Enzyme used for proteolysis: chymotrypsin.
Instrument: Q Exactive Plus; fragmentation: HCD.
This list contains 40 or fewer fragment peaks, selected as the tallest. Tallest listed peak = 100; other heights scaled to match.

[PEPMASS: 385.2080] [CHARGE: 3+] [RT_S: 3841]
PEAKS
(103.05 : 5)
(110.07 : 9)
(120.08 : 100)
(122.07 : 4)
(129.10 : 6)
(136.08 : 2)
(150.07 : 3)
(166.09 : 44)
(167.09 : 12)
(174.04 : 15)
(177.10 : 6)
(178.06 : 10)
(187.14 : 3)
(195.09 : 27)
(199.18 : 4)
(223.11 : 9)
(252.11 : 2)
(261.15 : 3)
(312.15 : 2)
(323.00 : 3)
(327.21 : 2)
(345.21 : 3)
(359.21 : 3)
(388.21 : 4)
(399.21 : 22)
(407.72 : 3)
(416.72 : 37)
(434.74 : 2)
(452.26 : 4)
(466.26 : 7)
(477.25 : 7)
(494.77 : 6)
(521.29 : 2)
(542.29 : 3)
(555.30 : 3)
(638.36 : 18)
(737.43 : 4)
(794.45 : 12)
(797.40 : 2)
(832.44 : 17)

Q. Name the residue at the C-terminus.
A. F = phenylalanine.

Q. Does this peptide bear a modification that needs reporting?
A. No, none to report.

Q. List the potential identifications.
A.
#1 GHGLRPVDVGF | firm

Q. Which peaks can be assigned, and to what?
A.
* 166.09 = y1
* 223.11 = y2
* 195.09 = b2
* 252.11 = b3
* 521.29 = b5
* 261.15 = b5^2+
* 359.21 = b7^2+
* 832.44 = b8
* 416.72 = b8^2+
* 466.26 = b9^2+
* 494.77 = b10^2+
* 407.72 = b8-18^2+
* 167.09 = a2
* 312.15 = int(PVD)
* 327.21 = int(GLR)
* 110.07 = imm. H
* 120.08 = imm. F

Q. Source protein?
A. Septin-5 (SEPTIN5, Q99719), residues 164 to 174.

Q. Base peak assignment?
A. m/z 120.08 is identified as imm. F, representing the immonium ion of phenylalanine.

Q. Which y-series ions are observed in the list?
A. y1 and y2.

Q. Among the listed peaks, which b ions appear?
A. b2, b3, b5, b7, b8, b9 and b10.